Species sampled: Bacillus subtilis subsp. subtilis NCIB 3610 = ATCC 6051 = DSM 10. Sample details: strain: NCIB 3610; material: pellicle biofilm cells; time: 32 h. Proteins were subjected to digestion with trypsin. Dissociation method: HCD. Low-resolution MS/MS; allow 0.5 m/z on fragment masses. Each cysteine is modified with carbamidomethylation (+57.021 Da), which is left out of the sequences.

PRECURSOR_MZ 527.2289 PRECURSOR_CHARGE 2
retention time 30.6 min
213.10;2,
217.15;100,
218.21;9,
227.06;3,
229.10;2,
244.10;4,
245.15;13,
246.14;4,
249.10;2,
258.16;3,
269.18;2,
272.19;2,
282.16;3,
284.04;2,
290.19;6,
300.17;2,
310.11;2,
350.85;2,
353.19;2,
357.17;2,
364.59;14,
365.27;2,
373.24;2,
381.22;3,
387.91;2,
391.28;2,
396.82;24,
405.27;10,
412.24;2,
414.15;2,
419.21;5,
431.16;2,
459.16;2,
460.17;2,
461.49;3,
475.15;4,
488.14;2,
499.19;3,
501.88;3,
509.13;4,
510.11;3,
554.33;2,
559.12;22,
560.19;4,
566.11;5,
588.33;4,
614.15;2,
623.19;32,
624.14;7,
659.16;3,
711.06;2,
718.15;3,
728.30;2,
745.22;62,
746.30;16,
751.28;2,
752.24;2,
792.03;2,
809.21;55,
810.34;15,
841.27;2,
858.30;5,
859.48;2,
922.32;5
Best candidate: MIWGM[+15.9949]EDR (99%)
PTMs: oxidation on M5; Calculated mass: 1052.4419 Da; Matched intensity: 50%; Protein: AB hydrolase superfamily protein YfhM (yfhM, O31581); Location: 231-238; Organism: Bacillus subtilis; Observed mass: 1052.443 Da; Stretches of unproven order: D7-R8
Labelled peaks: {"290.19": "y2", "419.21": "y3", "566.11": "y4", "623.19": "y5", "809.21": "y6", "405.27": "y6^2+", "922.32": "y7", "245.15": "b2", "431.16": "b3", "488.14": "b4", "227.06": "b2-H2O", "217.15": "a2", "624.14": "y5 M+1", "810.34": "y6 M+1"}